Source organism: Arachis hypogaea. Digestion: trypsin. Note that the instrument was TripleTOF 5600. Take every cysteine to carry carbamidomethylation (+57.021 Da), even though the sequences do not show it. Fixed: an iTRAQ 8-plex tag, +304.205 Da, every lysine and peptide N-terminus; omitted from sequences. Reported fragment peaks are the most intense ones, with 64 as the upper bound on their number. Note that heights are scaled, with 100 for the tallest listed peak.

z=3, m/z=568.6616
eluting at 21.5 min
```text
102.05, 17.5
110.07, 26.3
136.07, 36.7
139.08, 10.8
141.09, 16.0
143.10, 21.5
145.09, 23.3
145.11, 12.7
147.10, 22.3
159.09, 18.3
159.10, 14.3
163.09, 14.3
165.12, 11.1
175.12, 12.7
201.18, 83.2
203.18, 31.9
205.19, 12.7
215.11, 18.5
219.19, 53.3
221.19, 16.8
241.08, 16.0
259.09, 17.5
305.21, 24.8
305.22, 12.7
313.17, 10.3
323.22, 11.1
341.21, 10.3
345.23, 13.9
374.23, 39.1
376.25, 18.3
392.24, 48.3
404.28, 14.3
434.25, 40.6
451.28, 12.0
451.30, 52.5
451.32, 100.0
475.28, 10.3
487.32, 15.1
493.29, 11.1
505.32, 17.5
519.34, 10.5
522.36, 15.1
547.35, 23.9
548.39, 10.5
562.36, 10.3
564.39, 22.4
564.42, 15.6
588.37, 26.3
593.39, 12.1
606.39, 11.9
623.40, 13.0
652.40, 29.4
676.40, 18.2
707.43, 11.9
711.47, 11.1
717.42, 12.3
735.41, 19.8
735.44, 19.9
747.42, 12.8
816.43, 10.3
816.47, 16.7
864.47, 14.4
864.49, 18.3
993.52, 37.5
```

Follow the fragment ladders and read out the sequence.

Precursor at m/z 568.6616 and 3+, hence neutral mass 1702.963 Da.

y series, reading in from the C-terminus, initial value water plus a proton (19.018):
y1 451.32: +432.30 = K(+304.21)
y2 564.39: +113.07 = L/I
y3 711.47: +147.08 = F
The whole peptide (MH+) lies 992.50 above the last y ion, matching a gap (residues unknown)

Reading from the N-terminal end, the b series starts at a proton (1.007):
b1 392.24: +391.23 = S with the terminal +304.21
b2 505.32: +113.08 = L/I
b3 606.39: +101.07 = T
b4 735.41: +129.02 = E

Across the two ladders, b 735.41 to the complement of y 711.47: 258.10 = possibly E + E

From these steps alone: SLTE[258.10 Da]FLK. Read L as L or I.

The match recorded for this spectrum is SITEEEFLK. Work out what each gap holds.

- EE: calculated 258.085, observed 258.10
Whole peptide: calculated 1702.960 Da, measured 1702.963.

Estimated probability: 99%
Peaks accounted for: y1 (451.32); b1 (392.24); b6 (993.52); b3-H2O (588.37); y2 (564.39); b4 (735.41); b2 (505.32); b2-H2O (487.32); b5 (864.47); b4-H2O (717.42); b3 (606.39); y3 (711.47)